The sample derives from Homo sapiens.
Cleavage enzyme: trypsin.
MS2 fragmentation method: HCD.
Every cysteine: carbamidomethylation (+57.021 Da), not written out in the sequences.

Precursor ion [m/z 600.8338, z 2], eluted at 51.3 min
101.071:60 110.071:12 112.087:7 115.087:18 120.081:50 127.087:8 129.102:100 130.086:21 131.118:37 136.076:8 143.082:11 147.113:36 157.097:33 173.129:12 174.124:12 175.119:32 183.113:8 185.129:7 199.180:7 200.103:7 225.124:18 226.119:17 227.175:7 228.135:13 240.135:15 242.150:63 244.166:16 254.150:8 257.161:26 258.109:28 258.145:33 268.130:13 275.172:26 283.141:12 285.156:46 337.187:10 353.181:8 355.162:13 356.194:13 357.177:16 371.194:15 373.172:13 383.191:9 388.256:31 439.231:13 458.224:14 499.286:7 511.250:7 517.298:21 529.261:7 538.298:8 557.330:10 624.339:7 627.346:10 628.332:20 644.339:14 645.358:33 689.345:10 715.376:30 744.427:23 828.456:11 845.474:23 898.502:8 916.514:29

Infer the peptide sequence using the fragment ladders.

A neutral mass of 1199.653 Da follows from the precursor at m/z 600.8338 with charge 2+.

y ladder as read from the C-terminus, with water plus a proton (19.018) as the base:
y1 147.113: +128.095 = K
y2 275.172: +128.059 = Q
y3 388.256: +113.084 = L/I
y4 517.298: +129.042 = E
y5 645.358: +128.060 = Q
y6 744.427: +99.069 = V
y7 845.474: +101.047 = T
y8 916.514: +71.040 = A
How far from the last y ion to MH+? 284.15 = a mass that would fit F + H, or Q + R

b series (read from the N-terminus; start 1.007, a proton):
b ion 157.097: +156.090 = a mass that would fit R, or G + V
b ion 285.156: +128.059 = Q
b ion 356.194: +71.038 = A

These steps get as far as [gap 156.090]QATVQELQK, leaving the gaps open. Each L may be isoleucine.

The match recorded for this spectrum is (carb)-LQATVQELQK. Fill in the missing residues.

156.090: (carb)-L, 156.090 by calculation
Whole peptide: calculated 1199.651 Da, measured 1199.653.

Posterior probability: 0.99
Labelled peaks: a(1) 129.102, int. LQ 242.150, immonium Q 101.071, b(2) 285.156, y(1) 147.113, b(1) 157.097, y(2)-NH3 258.145, y(5) 645.358, y(3) 388.256, y(8) 916.514, int. QE 258.109, a(2) 257.161, y(2) 275.172, y(7) 845.474, y(6) 744.427, y(4) 517.298, y(1)-NH3 130.086, y(5)-NH3 628.332, int. VQE 357.177, int. QEL 371.194, int. TVQE 458.224, b(3) 356.194, b(2)-NH3 268.130, b(4)-H2O 439.231, int. VQ 228.135, y(5)-H2O 627.346, b(5)-H2O 538.298, y(8)-H2O 898.502, int. QEL-H2O 353.181, y(4)-H2O 499.286, int. QA 200.103